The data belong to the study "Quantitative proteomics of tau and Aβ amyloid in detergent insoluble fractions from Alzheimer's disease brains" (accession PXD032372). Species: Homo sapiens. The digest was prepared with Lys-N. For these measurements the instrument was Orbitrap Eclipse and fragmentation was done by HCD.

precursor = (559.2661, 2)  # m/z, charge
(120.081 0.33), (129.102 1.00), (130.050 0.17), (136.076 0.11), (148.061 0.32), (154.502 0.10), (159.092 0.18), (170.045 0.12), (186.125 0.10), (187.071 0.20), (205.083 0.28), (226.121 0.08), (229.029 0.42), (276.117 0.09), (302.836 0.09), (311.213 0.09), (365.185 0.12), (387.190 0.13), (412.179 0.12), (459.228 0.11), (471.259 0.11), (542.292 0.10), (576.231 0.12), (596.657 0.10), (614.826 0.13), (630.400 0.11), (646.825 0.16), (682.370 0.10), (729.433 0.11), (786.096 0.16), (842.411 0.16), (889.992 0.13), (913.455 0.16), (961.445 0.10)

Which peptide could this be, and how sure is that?
KGDLQWNAGE
Reliability: near certain
Other candidates: none

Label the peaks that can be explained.
130.050: y1-H2O
148.061: y1
159.092: W immonium
186.125: b2
187.071: y2-H2O
205.083: y2
276.117: y3
542.292: b5
576.231: y5
842.411: b7
913.455: b8

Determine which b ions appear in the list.
b2, b5, b7 and b8.

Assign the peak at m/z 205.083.
You are looking at y2 at m/z 205.083, which corresponds to the last 2 residues (GE), charge 1+.

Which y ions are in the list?
y1, y2, y3 and y5.

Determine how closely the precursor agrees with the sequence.
m/z calculated: 559.2673. Resulting error: -2.1 ppm.